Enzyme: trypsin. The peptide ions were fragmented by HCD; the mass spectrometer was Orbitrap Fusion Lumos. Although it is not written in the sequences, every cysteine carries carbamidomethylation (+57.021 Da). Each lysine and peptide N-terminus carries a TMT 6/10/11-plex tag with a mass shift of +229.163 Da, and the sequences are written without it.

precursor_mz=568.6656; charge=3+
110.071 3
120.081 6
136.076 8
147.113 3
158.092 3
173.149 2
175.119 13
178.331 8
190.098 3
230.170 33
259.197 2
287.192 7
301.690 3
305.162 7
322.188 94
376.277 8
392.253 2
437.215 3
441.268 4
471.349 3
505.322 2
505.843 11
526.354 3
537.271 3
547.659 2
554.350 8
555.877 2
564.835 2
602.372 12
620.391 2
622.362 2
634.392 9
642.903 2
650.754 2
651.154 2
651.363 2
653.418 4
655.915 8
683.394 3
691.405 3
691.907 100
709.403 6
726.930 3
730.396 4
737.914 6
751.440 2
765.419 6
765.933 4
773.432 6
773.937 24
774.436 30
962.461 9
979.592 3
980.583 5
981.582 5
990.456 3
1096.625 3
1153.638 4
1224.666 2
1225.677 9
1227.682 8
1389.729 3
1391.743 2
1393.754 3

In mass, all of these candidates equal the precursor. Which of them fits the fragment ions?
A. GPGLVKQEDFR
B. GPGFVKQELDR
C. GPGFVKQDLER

A fits best.

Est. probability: 0.99
Marked peaks: imm(F) 120.081, y1-NH3 158.092, y1 175.119, tag ion 230.170, a1 259.197, b1 287.192, y2-NH3 305.162, y2 322.188, y3 437.215, b3 441.268, b6++ 505.843, a4 526.354, b4 554.350, b8++ 634.392, b5 653.418, b9-NH3++ 683.394, b9++ 691.907, y10++ 709.403, int. KQED 730.396